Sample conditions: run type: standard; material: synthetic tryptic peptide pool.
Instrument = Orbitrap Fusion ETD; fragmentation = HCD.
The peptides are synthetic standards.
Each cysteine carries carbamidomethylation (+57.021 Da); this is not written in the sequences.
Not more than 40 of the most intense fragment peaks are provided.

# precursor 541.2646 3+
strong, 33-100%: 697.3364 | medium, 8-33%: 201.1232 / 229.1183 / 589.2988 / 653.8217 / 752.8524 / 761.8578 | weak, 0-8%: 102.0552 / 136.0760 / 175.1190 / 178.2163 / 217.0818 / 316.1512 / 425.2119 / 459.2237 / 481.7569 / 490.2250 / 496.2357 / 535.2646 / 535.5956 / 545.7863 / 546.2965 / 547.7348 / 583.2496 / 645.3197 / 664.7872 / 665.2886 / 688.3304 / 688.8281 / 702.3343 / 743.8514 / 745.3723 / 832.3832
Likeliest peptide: VESESQLSSERSQR
Match probability: 0.99
Mods: none; Calculated mass: 1620.7703 Da; Error: +1.0 ppm; Matched intensity: 93%; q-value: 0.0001; Observed mass: 1620.772 Da
Peaks accounted for:
  175.1190 y1
  425.2119 y7 2+
  481.7569 y8 2+
  545.7863 y9 2+
  589.2988 y10 2+
  653.8217 y11 2+
  697.3364 y12 2+
  761.8578 y13 2+
  229.1183 b2
  316.1512 b3
  832.3832 y7-NH3
  688.3304 y12-H2O 2+
  688.8281 y12-NH3 2+
  752.8524 y13-H2O 2+
  201.1232 a2
  535.2646 precursor-H2O 3+
  217.0818 internal ES
  102.0552 imm. E
  535.5956 precursor-H2O 3+ iso1
  546.2965 y9 2+ iso1